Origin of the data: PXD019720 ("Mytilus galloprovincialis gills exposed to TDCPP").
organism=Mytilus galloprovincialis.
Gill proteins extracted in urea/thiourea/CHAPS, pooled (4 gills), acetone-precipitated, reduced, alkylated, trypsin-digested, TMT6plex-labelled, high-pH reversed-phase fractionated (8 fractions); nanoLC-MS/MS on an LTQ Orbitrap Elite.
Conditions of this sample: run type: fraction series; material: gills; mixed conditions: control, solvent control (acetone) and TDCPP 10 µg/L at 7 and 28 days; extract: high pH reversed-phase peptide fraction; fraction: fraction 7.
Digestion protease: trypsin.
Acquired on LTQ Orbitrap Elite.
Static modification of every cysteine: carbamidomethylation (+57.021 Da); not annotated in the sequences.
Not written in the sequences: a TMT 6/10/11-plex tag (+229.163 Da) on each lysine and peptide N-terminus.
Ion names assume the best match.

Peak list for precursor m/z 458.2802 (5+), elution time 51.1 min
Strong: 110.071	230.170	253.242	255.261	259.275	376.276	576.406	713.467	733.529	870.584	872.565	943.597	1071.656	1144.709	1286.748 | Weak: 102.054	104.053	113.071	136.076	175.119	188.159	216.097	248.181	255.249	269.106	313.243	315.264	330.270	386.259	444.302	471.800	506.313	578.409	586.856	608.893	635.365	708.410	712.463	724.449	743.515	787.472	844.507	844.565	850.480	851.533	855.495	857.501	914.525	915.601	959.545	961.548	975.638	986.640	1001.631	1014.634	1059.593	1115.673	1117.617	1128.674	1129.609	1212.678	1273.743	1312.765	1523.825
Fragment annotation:
| m/z | ion |
|---|---|
| 376.276 | y1 +K |
| 733.529 | y2 +K |
| 870.584 | y3 +H |
| 1001.631 | y4 +M |
| 1115.673 | y5 +N |
| 1273.743 | y7 +GT |
| 708.410 | y9(2+) +AA |
| 743.515 | b3 +GKV |
| 872.565 | b4 +E |
| 943.597 | b5 +A |
| 1014.634 | b6 +A |
| 1071.656 | b7 +G |
| 586.856 | b8(2+) +T |
| 1286.748 | b9 +N |
| 635.365 | b9-NH3(2+) |
| 844.565 | a4 |
| 915.601 | a5 |
| 986.640 | a6 |
| 102.054 | Imm-E |
| 104.053 | Imm-M |
| 110.071 | Imm-H |
| 230.170 | whole tag |
Proposed peptide: GKVEAAGTNMHKK [99%]
Molecular formula: C89[13C]16H179N23[15N]4O26S
Calculated monoisotopic mass: 2286.3653 Da
Precursor mass error: -0.3 ppm
Bond coverage: 10 of 12
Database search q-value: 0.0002